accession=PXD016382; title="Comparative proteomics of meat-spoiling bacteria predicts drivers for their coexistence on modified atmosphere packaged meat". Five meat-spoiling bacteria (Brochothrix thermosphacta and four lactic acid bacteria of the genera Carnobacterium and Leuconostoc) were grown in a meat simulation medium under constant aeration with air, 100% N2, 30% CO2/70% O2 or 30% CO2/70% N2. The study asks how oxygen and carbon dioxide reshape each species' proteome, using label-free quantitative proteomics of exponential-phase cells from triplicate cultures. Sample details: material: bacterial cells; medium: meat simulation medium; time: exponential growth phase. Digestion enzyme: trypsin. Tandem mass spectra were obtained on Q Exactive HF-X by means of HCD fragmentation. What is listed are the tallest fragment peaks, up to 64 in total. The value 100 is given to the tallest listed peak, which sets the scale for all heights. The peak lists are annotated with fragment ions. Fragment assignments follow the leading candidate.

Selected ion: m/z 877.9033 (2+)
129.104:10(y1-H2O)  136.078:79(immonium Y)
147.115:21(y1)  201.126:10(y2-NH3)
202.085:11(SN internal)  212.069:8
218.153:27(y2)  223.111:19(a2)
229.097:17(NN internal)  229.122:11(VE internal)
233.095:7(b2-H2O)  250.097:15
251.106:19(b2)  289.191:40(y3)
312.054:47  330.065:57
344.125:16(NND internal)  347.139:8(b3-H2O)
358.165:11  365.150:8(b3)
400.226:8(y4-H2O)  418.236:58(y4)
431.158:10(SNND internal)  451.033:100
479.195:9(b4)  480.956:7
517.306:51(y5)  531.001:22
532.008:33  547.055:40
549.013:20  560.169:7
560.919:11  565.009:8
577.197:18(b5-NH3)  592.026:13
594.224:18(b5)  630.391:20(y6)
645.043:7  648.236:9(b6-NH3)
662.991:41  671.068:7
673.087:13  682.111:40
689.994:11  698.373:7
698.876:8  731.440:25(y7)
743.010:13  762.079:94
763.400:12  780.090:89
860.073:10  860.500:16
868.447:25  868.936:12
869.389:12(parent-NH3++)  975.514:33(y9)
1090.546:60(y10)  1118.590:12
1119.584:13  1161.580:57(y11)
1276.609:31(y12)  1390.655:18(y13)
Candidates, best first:
1) YSNNDADDETIVEAAK	near certain, 99%
Theoretical neutral mass: 1753.7643 Da | Matched intensity: 47% | Bonds covered: 13 of 15 | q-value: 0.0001 | Protein match: ABC transporter ATP-binding protein (BTBSAS_160006, A0A1D2L2S1) | Residues: 458-473